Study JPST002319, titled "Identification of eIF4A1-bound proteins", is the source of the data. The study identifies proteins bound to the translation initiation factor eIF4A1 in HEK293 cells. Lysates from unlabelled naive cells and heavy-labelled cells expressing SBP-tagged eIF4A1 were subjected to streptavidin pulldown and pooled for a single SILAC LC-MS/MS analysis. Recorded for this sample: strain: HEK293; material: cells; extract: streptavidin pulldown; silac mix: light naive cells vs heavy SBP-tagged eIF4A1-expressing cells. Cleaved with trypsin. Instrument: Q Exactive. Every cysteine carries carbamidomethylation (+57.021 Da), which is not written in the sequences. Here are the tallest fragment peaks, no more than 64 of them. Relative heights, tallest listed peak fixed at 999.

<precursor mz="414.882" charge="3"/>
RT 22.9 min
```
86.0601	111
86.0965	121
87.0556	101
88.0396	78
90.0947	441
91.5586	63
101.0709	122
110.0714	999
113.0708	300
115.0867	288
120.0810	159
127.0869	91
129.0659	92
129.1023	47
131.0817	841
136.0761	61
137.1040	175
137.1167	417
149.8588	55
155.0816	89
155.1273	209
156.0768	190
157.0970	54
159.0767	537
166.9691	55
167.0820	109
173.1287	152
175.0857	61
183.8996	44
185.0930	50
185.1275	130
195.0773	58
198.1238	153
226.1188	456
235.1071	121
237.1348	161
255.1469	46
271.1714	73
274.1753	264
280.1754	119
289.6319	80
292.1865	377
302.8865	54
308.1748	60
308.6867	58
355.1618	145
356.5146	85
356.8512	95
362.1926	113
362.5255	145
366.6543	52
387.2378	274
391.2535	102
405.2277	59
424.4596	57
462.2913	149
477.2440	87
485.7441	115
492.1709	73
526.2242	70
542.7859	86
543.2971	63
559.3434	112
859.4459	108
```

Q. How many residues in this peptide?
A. Length: 12 residues.

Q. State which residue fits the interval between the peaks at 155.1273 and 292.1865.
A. Difference 137.0592, in line with histidine (H) (residue mass 137.0589).

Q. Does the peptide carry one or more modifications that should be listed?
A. Yes, it carries a heavy SILAC label on K12.

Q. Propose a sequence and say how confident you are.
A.
  ASPQENGPAVHK[Label:13C(6)15N(2)] - 0.99

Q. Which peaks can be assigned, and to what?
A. 87.0556: immonium N; 101.0709: immonium Q; 110.0714: immonium H; 131.0817: a2; 137.1167: y1-H2O; 155.1273: y1; 159.0767: b2; 226.1188: int GPA; 274.1753: y2-H2O; 280.1754: y5^2+; 292.1865: y2; 308.6867: y6^2+; 355.1618: int PQE; 362.1926: y10^3+; 362.5255: y10^3+ isotope; 391.2535: y3; 405.2277: int PAVH; 462.2913: y4; 485.7441: y9-NH3^2+; 526.2242: int PQENG; 542.7859: y10^2+; 559.3434: y5; 859.4459: y8